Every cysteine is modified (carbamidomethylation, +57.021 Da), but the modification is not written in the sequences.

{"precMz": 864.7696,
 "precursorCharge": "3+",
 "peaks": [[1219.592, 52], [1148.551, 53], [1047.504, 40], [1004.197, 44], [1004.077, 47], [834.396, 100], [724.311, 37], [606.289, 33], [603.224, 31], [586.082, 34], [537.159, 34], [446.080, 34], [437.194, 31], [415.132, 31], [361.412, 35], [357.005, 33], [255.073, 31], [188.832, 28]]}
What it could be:
  AIDNEPLFFINVANTVLDTTNDR (60%)
  another sequence or form (40%)
Precursor neutral mass: 2591.287 Da
Fragment ions:
834.40 y7
1148.55 y10
1219.59 y11
1047.50 b9
606.29 y5

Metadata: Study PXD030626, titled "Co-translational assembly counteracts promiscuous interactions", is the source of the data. Sample organism: Saccharomyces cerevisiae. Sample conditions: material: affinity pull-down eluate. Protease for the digest: trypsin. Note that the instrument was Orbitrap Fusion Lumos. Charge deconvolution was applied to those fragments whose charge was readable.